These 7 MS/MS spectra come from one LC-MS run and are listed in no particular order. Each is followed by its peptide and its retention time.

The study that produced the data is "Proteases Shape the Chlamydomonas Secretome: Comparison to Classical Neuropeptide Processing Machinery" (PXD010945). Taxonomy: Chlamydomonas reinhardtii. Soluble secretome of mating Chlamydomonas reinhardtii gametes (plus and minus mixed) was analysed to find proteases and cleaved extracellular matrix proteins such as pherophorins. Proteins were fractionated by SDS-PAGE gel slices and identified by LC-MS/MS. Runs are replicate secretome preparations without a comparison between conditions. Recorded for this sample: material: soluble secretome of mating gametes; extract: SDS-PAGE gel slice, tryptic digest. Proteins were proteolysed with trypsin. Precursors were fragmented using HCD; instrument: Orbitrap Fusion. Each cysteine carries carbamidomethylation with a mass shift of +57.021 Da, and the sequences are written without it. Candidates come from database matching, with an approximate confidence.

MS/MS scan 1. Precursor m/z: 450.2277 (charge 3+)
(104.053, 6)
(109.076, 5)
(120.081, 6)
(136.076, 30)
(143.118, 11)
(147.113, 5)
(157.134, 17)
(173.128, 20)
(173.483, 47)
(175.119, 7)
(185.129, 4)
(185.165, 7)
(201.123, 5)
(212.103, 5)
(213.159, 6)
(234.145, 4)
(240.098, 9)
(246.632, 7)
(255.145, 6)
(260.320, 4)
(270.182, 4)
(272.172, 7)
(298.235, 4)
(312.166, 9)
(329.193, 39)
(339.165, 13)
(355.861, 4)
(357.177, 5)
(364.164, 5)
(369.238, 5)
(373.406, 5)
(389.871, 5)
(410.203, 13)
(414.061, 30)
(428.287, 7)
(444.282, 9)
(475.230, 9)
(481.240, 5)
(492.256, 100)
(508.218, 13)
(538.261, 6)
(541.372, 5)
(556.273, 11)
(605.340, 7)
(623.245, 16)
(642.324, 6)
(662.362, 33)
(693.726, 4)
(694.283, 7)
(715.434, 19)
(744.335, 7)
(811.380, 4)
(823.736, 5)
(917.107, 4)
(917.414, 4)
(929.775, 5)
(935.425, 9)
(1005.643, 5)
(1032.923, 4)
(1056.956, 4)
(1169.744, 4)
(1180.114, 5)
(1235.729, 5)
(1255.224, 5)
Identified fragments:
104.053,imm(M)
136.076,imm(Y)
175.119,y1
240.098,b2-18
246.632,y4(2+)
255.145,y2-17
272.172,y2
312.166,y3-17
329.193,y3
339.165,b3-18
357.177,b3
410.203,b4-18
475.230,y4-17
481.240,b5-18
492.256,y4
538.261,b6-18
556.273,b6
605.340,y5
662.362,y6
744.335,b8
Interpretation: EQVAAGMGIYGPR
Conf.: secure
tR = 65.7 min

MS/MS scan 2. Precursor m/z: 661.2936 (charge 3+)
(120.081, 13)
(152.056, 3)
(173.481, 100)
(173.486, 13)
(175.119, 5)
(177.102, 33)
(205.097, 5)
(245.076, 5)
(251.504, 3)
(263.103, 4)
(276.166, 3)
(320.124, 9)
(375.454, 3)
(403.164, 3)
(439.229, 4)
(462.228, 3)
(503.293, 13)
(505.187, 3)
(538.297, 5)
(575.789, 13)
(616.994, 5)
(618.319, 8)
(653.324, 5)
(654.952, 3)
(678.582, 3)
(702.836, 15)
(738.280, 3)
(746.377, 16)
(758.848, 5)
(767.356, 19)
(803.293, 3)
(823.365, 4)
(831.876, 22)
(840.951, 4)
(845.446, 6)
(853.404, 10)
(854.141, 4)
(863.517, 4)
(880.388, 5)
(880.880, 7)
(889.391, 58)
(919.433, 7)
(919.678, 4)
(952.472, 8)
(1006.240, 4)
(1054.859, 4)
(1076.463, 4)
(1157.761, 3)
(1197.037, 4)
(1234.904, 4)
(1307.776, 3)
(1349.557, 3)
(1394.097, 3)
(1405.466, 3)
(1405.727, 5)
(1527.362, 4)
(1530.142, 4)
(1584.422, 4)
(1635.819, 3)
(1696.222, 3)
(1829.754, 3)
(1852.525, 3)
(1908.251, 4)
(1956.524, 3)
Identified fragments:
120.081,imm(F)
175.119,y1
177.102,a2
205.097,b2
245.076,int(DE)
263.103,int(FD)
276.166,y2
320.124,b3
503.293,y4
505.187,b8(2+)
618.319,y5
702.836,y11(2+)
746.377,y6
758.848,y12-17(2+)
767.356,y12(2+)
823.365,y13-17(2+)
831.876,y13(2+)
845.446,y7
880.388,y14-18(2+)
880.880,y14-17(2+)
889.391,y14(2+)
Interpretation: GFDEECRDQVQDNLTR
Conf.: secure
tR = 54.3 min

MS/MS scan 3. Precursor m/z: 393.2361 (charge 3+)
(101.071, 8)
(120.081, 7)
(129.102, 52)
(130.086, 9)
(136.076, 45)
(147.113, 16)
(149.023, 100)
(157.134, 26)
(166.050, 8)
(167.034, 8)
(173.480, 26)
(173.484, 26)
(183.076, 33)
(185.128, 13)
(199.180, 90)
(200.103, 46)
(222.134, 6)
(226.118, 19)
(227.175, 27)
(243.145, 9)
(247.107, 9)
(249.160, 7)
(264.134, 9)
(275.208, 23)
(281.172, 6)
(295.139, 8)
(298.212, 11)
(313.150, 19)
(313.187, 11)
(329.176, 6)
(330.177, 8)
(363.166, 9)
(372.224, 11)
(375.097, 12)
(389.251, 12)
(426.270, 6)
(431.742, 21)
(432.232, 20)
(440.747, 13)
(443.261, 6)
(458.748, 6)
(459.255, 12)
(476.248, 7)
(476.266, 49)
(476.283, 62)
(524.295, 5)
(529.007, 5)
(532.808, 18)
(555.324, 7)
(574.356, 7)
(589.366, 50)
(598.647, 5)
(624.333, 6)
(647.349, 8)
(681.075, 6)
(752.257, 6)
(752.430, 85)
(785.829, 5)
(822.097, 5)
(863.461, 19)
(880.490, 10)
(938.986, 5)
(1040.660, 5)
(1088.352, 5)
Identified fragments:
101.071,imm(Q)
129.102,y1-18
130.086,y1-17
136.076,imm(Y)
147.113,y1
157.134,int(LA-28)
185.128,int(LA)
199.180,a2
200.103,int(AQ)
227.175,b2
243.145,int(NK)
275.208,y2
298.212,b3
313.187,int(LAQ)
330.177,int(SNK)
363.166,int(AQY)
372.224,y3-17
389.251,y3
426.270,b4
431.742,y7-18(2+)
432.232,y7-17(2+)
440.747,y7(2+)
443.261,int(LSNK)
459.255,y4-17
476.248,int(LAQY)
476.266,y8(2+)
476.283,y4
524.295,y9-17(2+)
532.808,y9(2+)
589.366,y5
752.430,y6
863.461,y7-17
880.490,y7
Interpretation: LLAQYLSNKK
Conf.: secure
tR = 54.7 min

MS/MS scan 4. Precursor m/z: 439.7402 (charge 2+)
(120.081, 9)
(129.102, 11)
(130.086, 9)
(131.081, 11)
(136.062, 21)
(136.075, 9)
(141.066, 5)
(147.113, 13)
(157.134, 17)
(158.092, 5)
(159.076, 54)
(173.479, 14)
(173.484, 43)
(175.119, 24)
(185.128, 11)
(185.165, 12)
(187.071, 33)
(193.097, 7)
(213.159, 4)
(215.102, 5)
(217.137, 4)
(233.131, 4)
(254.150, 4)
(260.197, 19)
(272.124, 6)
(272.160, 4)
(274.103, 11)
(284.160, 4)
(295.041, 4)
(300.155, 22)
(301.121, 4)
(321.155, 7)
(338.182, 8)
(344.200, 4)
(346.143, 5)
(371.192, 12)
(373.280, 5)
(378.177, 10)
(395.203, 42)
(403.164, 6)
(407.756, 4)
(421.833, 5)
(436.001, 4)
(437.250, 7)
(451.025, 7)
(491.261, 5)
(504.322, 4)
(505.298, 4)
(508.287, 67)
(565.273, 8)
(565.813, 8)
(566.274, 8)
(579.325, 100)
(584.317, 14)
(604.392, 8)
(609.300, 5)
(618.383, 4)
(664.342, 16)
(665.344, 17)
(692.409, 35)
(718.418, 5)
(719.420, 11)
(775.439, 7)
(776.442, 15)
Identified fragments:
136.075,imm(Y)
157.134,int(AL-28)
158.092,y1-17
159.076,a2
175.119,y1
185.128,int(AL)
187.071,b2
272.160,a3
300.155,b3
321.155,y2-17
338.182,y2
371.192,b4
378.177,y3-17
395.203,y3
491.261,y4-17
508.287,y4
579.325,y5
692.409,y6
Interpretation: DALALGYR
Conf.: secure
Likely co-fragmented peptide: TGDVMILK (2+), giving y1 147.113, y2 260.197, b3 274.103, y3 373.280, y4 504.322, y6 718.418, y7 775.439
tR = 60.5 min

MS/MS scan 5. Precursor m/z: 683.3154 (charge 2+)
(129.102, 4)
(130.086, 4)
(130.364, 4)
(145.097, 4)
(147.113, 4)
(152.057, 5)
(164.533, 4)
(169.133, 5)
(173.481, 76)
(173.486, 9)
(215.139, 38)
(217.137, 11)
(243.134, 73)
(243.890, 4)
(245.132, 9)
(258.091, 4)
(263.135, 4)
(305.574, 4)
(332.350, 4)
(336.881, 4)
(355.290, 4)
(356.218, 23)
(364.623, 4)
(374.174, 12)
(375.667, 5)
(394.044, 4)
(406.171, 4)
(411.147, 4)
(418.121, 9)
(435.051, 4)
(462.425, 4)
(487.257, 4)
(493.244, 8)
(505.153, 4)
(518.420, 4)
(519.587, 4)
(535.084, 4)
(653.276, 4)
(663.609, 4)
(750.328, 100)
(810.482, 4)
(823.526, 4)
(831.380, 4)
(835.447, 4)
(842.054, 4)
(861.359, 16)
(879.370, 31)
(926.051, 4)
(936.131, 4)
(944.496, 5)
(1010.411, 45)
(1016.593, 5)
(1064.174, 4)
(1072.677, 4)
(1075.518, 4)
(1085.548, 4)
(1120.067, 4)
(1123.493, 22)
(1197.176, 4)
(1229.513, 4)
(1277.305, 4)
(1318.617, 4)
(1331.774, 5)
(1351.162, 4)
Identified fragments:
129.102,y1-18
130.086,y1-17
147.113,y1
215.139,a2
217.137,int(IM-28)
243.134,b2
245.132,int(IM)
258.091,int(PC)
356.218,b3
374.174,int(EIM)
375.667,y6(2+)
418.121,int(PCC)
487.257,b4
493.244,y4
505.153,int(PCCS)
653.276,y5
750.328,y6
861.359,y7-18
879.370,y7
1010.411,y8
1123.493,y9
Interpretation: LEIMEPCCSVK
Conf.: secure
tR = 68.4 min

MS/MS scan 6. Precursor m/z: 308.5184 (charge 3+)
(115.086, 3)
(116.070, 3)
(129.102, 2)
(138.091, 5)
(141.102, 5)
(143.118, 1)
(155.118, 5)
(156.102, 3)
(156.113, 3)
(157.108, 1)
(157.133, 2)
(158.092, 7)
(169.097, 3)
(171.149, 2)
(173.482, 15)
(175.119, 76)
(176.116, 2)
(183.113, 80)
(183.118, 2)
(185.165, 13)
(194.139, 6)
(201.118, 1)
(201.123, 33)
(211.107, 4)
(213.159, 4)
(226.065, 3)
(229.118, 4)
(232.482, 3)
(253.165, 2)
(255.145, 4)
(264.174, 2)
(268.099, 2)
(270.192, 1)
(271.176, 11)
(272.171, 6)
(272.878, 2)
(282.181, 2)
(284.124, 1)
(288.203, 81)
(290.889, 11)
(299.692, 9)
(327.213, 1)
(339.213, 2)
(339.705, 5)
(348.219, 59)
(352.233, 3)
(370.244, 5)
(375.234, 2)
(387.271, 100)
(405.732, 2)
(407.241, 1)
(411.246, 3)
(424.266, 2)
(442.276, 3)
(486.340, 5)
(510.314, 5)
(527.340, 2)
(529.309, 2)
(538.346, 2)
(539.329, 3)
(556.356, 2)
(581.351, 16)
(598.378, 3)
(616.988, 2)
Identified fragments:
157.108,y1-18
158.092,y1-17
175.119,y1
201.123,a2
211.107,b2-18
229.118,b2
232.482,y6(3+)
255.145,y2-17
264.174,y4(2+)
272.171,y2
284.124,int(DPA)
299.692,y5(2+)
327.213,int(AVR)
339.705,y6-17(2+)
348.219,y6(2+)
405.732,y7(2+)
411.246,y3-17
424.266,int(PAVR)
510.314,y4-17
527.340,y4
581.351,y5-17
598.378,y5
Interpretation: LDPAVRPR
Conf.: secure
tR = 27.6 min

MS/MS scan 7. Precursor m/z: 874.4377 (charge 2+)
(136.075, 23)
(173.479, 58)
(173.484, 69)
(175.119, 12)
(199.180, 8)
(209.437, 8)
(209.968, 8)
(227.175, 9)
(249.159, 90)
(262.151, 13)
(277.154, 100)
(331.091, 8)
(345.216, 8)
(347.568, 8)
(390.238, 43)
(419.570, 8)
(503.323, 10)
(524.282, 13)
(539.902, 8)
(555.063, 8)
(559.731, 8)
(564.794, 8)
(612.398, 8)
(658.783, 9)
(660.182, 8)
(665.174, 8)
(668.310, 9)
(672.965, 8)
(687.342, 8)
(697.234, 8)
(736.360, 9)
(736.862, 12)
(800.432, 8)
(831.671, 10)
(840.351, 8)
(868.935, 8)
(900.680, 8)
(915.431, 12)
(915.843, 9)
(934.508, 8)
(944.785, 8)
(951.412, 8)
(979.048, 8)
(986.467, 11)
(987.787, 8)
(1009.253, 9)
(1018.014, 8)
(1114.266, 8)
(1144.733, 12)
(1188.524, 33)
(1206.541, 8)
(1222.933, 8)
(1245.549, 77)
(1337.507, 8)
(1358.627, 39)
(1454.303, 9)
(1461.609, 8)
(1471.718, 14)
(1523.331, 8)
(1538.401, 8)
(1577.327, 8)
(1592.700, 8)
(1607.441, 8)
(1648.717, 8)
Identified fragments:
136.075,imm(Y)
175.119,y1
199.180,int(II-28)
227.175,int(II)
249.159,a2
262.151,y2
277.154,b2
390.238,b3
503.323,b4
524.282,y4
687.342,y5
736.360,y13(2+)
736.862,y13(2+) M+1
915.431,y7
986.467,y8
1188.524,y10
1245.549,y11
1358.627,y12
1471.718,y13
Interpretation: YIILGSDANNYYVSR
Conf.: secure
tR = 84.6 min